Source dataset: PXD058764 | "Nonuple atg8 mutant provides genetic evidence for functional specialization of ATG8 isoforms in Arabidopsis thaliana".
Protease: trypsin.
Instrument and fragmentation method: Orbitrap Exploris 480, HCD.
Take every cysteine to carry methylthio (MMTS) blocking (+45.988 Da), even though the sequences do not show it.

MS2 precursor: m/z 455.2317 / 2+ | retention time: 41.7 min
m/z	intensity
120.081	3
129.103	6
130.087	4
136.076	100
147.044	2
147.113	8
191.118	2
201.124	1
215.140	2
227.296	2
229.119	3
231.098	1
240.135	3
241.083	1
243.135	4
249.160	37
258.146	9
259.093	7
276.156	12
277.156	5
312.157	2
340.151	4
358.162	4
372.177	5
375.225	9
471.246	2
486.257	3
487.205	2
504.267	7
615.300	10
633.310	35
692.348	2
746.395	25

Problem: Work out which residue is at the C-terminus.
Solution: The residue is lysine (K).

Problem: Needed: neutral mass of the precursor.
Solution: Computed: 908.449 Da. Method: (m/z − 1.00728) × 2.

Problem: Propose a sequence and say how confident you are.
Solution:
#1 YLEEVEK (prob. 99%)

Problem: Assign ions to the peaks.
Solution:
m/z 129.10: y1-H2O
m/z 130.09: y1-NH3
m/z 136.08: immonium Y
m/z 147.11: y1
m/z 201.12: int EV-CO
m/z 215.14: int LE-CO
m/z 229.12: int EV
m/z 231.10: int EE-CO
m/z 241.08: int EE-H2O
m/z 243.14: int LE
m/z 249.16: a2
m/z 258.15: y2-H2O
m/z 259.09: int EE
m/z 276.16: y2
m/z 277.16: b2
m/z 340.15: int EEV-H2O
m/z 358.16: int EEV
m/z 372.18: int LEE
m/z 375.23: y3
m/z 471.25: int LEEV
m/z 486.26: y4-H2O
m/z 487.21: int EEVE
m/z 504.27: y4
m/z 615.30: y5-H2O
m/z 633.31: y5
m/z 746.40: y6

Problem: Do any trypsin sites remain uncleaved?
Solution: No, none.

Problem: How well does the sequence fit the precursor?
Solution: The deviation from the calculated m/z of 455.2318 is -0.3 ppm.

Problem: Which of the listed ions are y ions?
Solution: y1, y2, y3, y4, y5 and y6.

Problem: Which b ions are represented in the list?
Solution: b2.